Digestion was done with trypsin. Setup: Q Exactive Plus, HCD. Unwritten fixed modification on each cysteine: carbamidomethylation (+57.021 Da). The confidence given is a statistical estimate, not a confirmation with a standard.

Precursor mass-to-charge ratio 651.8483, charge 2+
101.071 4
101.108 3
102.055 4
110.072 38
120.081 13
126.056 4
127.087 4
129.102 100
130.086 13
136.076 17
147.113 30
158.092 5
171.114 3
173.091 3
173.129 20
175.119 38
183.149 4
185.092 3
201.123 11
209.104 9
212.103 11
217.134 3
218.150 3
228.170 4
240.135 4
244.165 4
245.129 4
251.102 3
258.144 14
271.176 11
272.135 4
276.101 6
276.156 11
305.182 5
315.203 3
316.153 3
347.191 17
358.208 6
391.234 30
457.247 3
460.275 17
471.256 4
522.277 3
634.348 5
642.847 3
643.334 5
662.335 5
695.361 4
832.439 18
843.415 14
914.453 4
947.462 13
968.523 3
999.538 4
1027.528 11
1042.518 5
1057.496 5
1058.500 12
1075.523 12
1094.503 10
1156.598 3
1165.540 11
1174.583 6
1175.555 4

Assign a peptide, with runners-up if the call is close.
KVQDGLSDIAEK (high, 99%)

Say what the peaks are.
- 129.10: y(1)-H2O
- 147.11: y(1)
- 832.44: y(8)
- 460.28: y(4)
- 347.19: y(3)
- 843.42: b(8)
- 258.14: y(2)-H2O
- 947.46: y(9)
- 130.09: y(1)-NH3
- 1058.50: y(10)-NH3
- 1075.52: y(10)
- 276.16: y(2)
- 1027.53: b(10)
- 1174.58: y(11)
- 1057.50: y(10)-H2O
- 643.33: precursor-NH3^2
- 662.34: y(6)
- 471.26: b(4)
- 102.06: imm. E
- 228.17: b(2)
- 101.07: imm. Q
- 999.54: a(10)
- 101.11: a(1)
- 1156.60: b(11)
- 642.85: precursor-H2O^2

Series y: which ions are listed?
y1, y2, y3, y4, y6, y8, y9, y10 and y11.

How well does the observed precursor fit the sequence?
m/z (calc) = 651.8486; error = -0.5 ppm.

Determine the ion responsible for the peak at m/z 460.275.
It is y(4) at m/z 460.275: the last 4 residues (IAEK), charge 1+.

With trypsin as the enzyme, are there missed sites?
The peptide has 1, after K1.